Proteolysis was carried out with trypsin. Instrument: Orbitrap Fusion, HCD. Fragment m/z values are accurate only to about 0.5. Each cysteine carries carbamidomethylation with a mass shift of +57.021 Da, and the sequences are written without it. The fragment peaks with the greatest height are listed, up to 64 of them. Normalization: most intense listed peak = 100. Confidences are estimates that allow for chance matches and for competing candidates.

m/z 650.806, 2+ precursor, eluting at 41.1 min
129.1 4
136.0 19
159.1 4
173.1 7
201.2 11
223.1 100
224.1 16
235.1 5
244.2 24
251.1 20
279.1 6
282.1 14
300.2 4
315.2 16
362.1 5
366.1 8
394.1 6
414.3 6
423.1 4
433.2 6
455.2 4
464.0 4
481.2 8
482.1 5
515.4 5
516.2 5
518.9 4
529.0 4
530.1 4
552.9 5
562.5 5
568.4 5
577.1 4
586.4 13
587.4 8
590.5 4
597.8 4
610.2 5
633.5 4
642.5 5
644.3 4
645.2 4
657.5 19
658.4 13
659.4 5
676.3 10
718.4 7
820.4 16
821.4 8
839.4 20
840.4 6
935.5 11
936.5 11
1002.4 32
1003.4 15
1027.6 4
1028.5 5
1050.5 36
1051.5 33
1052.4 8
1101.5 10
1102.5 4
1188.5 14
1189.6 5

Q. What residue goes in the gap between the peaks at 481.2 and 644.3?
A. Observed 163.1, residue mass 163.1, matched to tyrosine (Y).

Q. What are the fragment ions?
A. 223.1 (a2) | 1050.5 (y10) | 244.2 (y2) | 251.1 (b2) | 657.5 (y7) | 136.0 (imm Y) | 315.2 (y3) | 820.4 (y8) | 586.4 (y6) | 935.5 (y9) | 481.2 (b4) | 366.1 (b3) | 821.4 (y8+i) | 414.3 (y4) | 515.4 (y5) | 568.4 (y6-H2O) | 129.1 (y1-H2O) | 644.3 (b5)

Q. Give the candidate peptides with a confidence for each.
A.
  SYDDYAATVAPK: 99%

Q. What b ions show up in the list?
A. b2, b3, b4 and b5.

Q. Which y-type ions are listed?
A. y2, y3, y4, y5, y6, y7, y8, y9 and y10.